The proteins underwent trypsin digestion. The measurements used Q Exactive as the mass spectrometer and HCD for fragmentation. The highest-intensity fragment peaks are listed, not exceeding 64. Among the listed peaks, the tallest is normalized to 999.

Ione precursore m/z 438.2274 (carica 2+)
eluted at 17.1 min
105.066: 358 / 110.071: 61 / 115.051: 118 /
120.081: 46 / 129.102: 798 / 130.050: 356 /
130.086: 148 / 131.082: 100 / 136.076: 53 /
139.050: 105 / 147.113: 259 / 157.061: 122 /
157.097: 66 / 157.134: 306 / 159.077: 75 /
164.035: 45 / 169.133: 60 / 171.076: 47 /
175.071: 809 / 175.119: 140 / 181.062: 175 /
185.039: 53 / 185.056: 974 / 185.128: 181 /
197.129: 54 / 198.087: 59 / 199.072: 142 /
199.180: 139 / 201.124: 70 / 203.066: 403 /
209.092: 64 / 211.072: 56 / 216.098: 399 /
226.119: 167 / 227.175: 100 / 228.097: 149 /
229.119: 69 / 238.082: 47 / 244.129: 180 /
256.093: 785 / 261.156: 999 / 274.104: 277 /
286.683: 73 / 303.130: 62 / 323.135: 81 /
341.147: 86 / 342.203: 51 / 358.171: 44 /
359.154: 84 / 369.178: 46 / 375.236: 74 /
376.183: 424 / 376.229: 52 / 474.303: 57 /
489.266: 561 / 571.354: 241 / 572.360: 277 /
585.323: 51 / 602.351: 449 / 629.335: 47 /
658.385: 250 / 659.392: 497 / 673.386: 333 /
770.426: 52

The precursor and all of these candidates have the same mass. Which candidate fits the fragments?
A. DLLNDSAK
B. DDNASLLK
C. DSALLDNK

C, namely DSALLDNK. b and y ions with a match: 3 for A, 1 for B and 8 for C.

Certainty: very high
Ions assigned: 147.11 y1 +K, 261.16 y2 +N, 376.18 y3 +D, 489.27 y4 +L, 602.35 y5 +L, 673.39 y6 +A, 203.07 b2 +DS, 274.10 b3 +A, 129.10 y1-H2O, 130.09 y1-NH3, 244.13 y2-NH3, 358.17 y3-H2O, 359.15 y3-NH3, 585.32 y5-NH3, 185.06 b2-H2O, 256.09 b3-H2O, 369.18 b4-H2O, 175.07 a2, 131.08 internal SA-CO, 157.13 internal AL-CO, 159.08 internal SA, 185.13 internal AL, 199.18 internal LL-CO, 201.12 internal LD-CO, 227.18 internal LL, 229.12 internal LD, 342.20 internal LLD